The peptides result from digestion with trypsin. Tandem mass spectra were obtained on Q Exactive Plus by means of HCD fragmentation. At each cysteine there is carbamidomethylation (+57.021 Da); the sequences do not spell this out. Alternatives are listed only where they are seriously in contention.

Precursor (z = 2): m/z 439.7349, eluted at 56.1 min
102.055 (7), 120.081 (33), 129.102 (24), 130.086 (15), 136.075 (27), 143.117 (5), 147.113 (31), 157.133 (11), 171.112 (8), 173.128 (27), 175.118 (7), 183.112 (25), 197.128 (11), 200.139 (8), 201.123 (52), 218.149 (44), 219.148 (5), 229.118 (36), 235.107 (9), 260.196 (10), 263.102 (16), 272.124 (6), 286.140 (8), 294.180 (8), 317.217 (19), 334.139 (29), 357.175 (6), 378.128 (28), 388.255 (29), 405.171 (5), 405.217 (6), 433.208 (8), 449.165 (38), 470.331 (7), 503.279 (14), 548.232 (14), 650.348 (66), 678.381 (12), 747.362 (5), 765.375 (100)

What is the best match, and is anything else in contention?
IDFDAVAK
Match probability: 0.99

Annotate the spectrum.
imm. F = 120.081, y1-H2O+ = 129.102, y1-NH3+ = 130.086, int. AV-CO = 143.117, y1+ = 147.113, int. AV = 171.112, y2-H2O+ = 200.139, a2+ = 201.123, y2+ = 218.149, b2+ = 229.118, int. DF-CO = 235.107, int. DF = 263.102, int. DAV = 286.140, y3+ = 317.217, int. FDA = 334.139, int. DAVA = 357.175, int. DFD = 378.128, y4+ = 388.255, int. FDAV = 433.208, int. DFDA = 449.165, y5+ = 503.279, y6+ = 650.348, y7-H2O+ = 747.362, y7+ = 765.375